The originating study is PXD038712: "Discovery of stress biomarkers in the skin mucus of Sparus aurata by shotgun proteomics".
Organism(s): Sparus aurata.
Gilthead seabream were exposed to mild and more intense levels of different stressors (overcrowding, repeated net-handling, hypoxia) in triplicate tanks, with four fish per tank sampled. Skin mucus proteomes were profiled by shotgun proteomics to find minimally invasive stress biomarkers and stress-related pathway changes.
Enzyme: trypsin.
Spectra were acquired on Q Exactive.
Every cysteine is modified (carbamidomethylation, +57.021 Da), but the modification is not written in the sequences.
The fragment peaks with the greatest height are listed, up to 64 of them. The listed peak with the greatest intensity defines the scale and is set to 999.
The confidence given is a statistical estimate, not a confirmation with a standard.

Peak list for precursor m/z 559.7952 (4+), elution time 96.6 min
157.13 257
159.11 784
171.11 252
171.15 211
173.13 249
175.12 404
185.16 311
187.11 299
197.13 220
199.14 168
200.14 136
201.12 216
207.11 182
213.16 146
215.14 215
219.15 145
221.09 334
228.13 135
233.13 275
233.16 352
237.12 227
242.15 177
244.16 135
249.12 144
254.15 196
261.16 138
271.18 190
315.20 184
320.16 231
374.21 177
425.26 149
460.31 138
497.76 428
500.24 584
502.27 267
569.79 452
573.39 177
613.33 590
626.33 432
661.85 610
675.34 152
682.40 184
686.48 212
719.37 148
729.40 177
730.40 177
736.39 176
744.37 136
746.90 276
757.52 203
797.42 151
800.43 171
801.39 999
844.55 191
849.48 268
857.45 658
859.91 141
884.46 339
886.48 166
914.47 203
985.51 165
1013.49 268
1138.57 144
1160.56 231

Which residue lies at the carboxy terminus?
R (arginine).

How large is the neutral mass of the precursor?
Mass (neutral) 2235.152 Da, computed as (m/z − 1.00728) × 4.

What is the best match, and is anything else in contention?
VREDLMGLAIGSHGANIQQAR (confidence 99%)

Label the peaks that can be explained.
175.12: y1+ | 374.21: y3+ | 502.27: y4+ | 729.40: y6+ | 800.43: y7+ | 857.45: y8+ | 497.76: y9++ | 1138.57: y11+ | 569.79: y11++ | 626.33: y12++ | 661.85: y13++ | 746.90: y15++ | 500.24: b4+ | 613.33: b5+ | 744.37: b6+ | 801.39: b7+ | 914.47: b8+ | 985.51: b9+ | 886.48: a8+ | 171.11: int. GL | 200.14: int. NI-CO | 228.13: int. NI | 242.15: int. IQ
Another precursor seems to contribute: YGVVVFESDSGIIHR/3 at m/z 559.96, with 221.09: b2+ | 320.16: b3+ | 425.26: y3+ | 682.40: y6+ | 797.42: y7+ | 884.46: y8+ | 1013.49: y9+ | 1160.56: y10+